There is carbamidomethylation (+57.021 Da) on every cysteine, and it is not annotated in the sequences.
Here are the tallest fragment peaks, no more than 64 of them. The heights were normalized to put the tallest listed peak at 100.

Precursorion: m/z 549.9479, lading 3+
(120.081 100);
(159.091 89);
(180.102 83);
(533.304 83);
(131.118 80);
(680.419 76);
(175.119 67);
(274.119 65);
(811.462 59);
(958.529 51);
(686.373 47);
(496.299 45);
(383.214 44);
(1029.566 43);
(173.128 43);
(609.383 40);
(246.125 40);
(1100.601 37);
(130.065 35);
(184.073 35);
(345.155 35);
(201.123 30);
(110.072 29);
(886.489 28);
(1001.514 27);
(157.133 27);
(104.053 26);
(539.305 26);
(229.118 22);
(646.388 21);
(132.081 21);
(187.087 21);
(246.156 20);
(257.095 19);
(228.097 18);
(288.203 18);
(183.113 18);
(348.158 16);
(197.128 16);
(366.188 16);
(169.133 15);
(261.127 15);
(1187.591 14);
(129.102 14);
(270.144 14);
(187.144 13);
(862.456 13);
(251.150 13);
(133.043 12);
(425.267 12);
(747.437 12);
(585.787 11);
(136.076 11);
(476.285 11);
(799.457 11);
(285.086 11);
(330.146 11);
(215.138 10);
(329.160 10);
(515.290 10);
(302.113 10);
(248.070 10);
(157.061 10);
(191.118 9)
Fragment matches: 175.12 = y1 +R; 288.20 = y2 +L; 539.31 = y4 +NH; 686.37 = y5 +F; 799.46 = y6 +L; 886.49 = y7 +S; 1001.51 = y8 +D; 1187.59 = y9 +W; 261.13 = b2 +LM[+15.9949]; 348.16 = b3 +S; 585.79 = y9-NH3 2+; 197.13 = b2-CH4SO; 330.15 = b3-H2O; 104.05 = imm. M; 110.07 = imm. H; 120.08 = imm. F; 159.09 = imm. W
Peptide matches:
1. LM[+15.9949]SLWDSLFNHLR (prob. 99%)
Formula: C75H114N20O20S
Theoretical neutral mass: 1646.8239 Da
Precursor mass error: -1.2 ppm
Explained intensity: 29%
Bonds covered: 10 of 12
Protein's organism: Neurospora crassa
Likely interfering peptide: LCSWAAFMALLHAR (3+, m/z 549.61): 246.16 = y2; 383.21 = y3; 496.30 = y4; 609.38 = y5; 680.42 = y6; 811.46 = y7; 958.53 = y8; 1029.57 = y9; 1100.60 = y10

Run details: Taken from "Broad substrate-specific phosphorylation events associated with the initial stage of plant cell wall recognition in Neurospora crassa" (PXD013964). Sample organism: Neurospora crassa. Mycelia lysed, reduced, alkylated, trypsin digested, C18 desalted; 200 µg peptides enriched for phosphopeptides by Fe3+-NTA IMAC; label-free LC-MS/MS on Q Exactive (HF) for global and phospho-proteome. Sample details: strain: FGSC 2489; genotype: wild type; medium: Vogel's salts, pre-grown on 2% sucrose; treatment: glucomannodextrins; dose: 2 mM; time: 2 minute. Enzyme used for proteolysis: trypsin.